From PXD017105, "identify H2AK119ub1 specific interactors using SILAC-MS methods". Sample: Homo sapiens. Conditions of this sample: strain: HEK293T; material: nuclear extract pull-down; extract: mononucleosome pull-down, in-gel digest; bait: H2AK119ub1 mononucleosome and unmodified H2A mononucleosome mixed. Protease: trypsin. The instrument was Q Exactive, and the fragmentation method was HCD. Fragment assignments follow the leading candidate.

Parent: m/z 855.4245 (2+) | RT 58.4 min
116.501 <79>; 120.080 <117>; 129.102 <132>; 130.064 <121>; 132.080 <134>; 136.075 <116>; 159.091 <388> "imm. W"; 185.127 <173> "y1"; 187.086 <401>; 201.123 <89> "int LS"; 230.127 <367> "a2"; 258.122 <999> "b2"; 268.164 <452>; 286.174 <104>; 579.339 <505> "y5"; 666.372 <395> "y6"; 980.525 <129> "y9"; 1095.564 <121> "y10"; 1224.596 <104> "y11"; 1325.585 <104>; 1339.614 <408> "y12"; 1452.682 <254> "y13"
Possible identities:
1) AWLDEDSNLSPSPLR[Label:13C(6)15N(4)] (confidence 99%)
Precursor error: +2.8 ppm | Explained intensity: 69% | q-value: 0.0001 | Organism: Homo sapiens | Neutral mass: 1708.834 Da | Stretches of unproven order: A1-W2, S7-L9, P11-L14